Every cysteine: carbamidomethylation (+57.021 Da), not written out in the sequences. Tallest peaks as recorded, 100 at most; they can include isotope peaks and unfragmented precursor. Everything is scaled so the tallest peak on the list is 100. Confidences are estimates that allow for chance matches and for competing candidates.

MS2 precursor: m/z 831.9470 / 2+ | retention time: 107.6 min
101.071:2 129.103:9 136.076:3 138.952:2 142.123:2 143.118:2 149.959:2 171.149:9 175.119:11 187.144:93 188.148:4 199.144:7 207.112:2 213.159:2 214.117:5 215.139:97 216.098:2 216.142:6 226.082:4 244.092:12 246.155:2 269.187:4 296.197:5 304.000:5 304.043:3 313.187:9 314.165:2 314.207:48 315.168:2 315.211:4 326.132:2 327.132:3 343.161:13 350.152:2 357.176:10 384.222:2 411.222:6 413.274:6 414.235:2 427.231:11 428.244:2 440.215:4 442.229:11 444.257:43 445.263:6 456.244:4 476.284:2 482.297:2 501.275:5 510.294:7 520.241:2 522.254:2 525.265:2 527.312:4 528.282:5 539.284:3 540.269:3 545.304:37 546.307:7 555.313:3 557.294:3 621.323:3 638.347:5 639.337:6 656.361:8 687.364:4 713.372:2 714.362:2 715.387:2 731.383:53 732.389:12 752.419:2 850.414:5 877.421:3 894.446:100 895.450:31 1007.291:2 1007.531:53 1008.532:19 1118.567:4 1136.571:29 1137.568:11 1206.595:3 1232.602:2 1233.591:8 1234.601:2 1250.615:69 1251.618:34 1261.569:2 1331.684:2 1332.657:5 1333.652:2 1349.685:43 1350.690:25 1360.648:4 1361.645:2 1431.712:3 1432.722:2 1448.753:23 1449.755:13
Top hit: TIVVNEIYWTPTAR
Certainty: 99%
Precursor error: +1.0 ppm
Intensity explained: 90%
Backbone bonds with an ion: 11 of 13
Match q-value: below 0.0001
Residues whose order the peaks leave open: T1-I2, P11-T12
Ion assignments:
immonium Y: 136.076
internal VV-CO: 171.149
y1: 175.119
a2: 187.144
a2 M+1: 188.148
internal VV: 199.144
internal IV: 213.159
internal VN: 214.117
b2: 215.139
internal NE-CO: 216.098
b2 M+1: 216.142
internal NE-H2O: 226.082
internal NE: 244.092
y2: 246.155
b3-H2O: 296.197
internal VVN: 313.187
b3: 314.207
b3 M+1: 315.211
internal VNE: 343.161
internal YW: 350.152
internal NEI: 357.176
b4: 413.274
y4-NH3: 427.231
internal VVNE: 442.229
y4: 444.257
y4 M+1: 445.263
internal VNEI: 456.244
b5-NH3: 510.294
internal NEIY: 520.241
y5-NH3: 528.282
y5: 545.304
y5 M+1: 546.307
b6-H2O: 638.347
b6-NH3: 639.337
b6: 656.361
y6-H2O: 713.372
y6-NH3: 714.362
y6: 731.383
y6 M+1: 732.389
b7-NH3: 752.419
y7-NH3: 877.421
y7: 894.446
y7 M+1: 895.450
y8: 1007.531
y8 M+1: 1008.532
y9: 1136.571
y9 M+1: 1137.568
y10-H2O: 1232.602
y10-NH3: 1233.591
y10-NH3 M+1: 1234.601
y10: 1250.615
y10 M+1: 1251.618
y11-H2O: 1331.684
y11-NH3: 1332.657
y11-NH3 M+1: 1333.652
y11: 1349.685
y11 M+1: 1350.690
y12: 1448.753
y12 M+1: 1449.755

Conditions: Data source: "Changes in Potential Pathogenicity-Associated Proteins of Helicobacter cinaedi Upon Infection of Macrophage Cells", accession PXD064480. Material from Helicobacter cinaedi CCUG 18818 = ATCC BAA-847 was analysed. Recorded for this sample: strain: ATCC BAA-847. Digestion of the proteins employed trypsin. Data were collected on Q Exactive HF.